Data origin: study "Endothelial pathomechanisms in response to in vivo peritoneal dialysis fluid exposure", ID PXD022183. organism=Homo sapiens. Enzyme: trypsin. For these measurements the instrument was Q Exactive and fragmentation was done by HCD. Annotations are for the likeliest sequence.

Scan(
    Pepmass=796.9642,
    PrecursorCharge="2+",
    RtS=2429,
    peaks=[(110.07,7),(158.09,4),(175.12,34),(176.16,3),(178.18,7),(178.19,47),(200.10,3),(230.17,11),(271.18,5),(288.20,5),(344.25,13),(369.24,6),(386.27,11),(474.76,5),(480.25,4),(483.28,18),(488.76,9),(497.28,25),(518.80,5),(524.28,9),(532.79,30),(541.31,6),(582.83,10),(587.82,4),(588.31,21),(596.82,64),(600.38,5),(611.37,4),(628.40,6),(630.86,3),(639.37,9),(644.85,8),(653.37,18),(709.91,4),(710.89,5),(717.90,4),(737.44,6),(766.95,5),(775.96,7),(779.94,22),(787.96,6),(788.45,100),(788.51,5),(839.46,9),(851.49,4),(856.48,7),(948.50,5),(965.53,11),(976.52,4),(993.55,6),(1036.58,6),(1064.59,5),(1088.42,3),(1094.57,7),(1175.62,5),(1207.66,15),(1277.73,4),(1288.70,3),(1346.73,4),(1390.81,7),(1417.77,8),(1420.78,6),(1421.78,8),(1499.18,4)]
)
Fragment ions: {"y1 +R": 175.12, "y2 +L": 288.20, "y5 +AQL": 600.38, "y6 +H": 737.44, "y7 +N": 851.49, "y8 +N": 965.53, "y9 +E": 1094.57, "y10 +L": 1207.66, "b1 +(tmt)-R": 386.27, "b3 +LE": 628.40, "b5 +NN": 856.48, "b6 +H": 993.55, "b6^2": 497.28, "b7 +A": 1064.59, "b7^2": 532.79, "b8^2 +Q": 596.82, "b9^2 +L": 653.37, "b10^2 +L": 709.91, "y1-NH3": 158.09, "y2-NH3": 271.18, "y8-NH3": 948.50, "b3-NH3": 611.37, "b5-NH3": 839.46, "b6-NH3": 976.52, "b6-NH3^2": 488.76, "b7-NH3^2": 524.28, "b8-NH3": 1175.62, "b8-H2O^2": 587.82, "b8-NH3^2": 588.31, "b9-NH3": 1288.70, "b9-NH3^2": 644.85, "a7": 1036.58, "parent-H2O^2": 787.96, "parent-NH3^2": 788.45, "internal-AQ": 200.10, "imm(H)": 110.07, "cleaved tag": 230.17}
Peptide call: (tmt)-RLENNHAQLLR (prob. 99%)
Formula: C65[13C]4H118N23[15N]O19
Mass error: +1.8 ppm
Bond coverage: 10 of 10
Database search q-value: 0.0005
Source protein: Caveolae-associated protein 2 (CAVIN2, O95810)
Position in protein: 141-151
Protein's organism: Homo sapiens
Observed mass: 1591.914 Da
Residues whose order the peaks leave open: none